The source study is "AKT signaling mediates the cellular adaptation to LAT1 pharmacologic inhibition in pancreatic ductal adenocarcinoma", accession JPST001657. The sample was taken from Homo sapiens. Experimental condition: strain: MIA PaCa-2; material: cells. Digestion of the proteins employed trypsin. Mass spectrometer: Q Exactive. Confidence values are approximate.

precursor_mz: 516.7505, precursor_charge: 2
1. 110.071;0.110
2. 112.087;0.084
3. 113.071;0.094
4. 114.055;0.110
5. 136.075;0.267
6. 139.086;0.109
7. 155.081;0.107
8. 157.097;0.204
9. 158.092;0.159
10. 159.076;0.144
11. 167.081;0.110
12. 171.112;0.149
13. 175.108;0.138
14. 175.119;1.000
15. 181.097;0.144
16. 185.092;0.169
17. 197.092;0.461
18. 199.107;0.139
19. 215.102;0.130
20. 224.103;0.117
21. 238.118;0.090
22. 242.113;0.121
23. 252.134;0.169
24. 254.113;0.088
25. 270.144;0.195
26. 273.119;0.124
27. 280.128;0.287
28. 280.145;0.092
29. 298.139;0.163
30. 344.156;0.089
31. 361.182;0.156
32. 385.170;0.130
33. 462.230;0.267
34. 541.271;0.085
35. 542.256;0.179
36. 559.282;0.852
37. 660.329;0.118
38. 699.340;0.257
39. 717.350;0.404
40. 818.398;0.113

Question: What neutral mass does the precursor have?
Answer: By the relation M = (m/z − 1.00728) × 2, M is 1031.486 Da.

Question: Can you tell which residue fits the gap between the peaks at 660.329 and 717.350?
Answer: The peaks are 57.021 apart, matching glycine (G) with residue mass 57.021.

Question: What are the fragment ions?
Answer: 175.119 y1; 559.282 y5; 197.092 b2-H2O; 717.350 y7; 462.230 y4; 699.340 y7-H2O; 270.144 internal PTA; 542.256 y5-NH3; 252.134 internal PTA-H2O; 298.139 b3-H2O; 158.092 y1-NH3; 361.182 y3; 171.112 internal TP-CO; 181.097 internal TP-H2O; 159.076 internal TG; 199.107 internal TP; 215.102 b2; 385.170 internal PTAD; 273.119 y2-NH3; 660.329 y6; 818.398 y8; 114.055 b1; 280.145 y5++; 344.156 y3-NH3; 541.271 y5-H2O; 112.087 imm. R-NH3

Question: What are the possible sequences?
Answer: [+42.0106]-ATTGTPTADR
Reliability: 99%

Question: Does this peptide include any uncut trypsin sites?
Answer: No missed cleavages.

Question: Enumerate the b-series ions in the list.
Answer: b1 and b2.

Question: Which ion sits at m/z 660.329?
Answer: m/z 660.329: y6, the last 6 residues (TPTADR), charge 1+.

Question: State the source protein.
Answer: Dipeptidyl peptidase 9 (DPP9, Q86TI2), residues 2 to 11.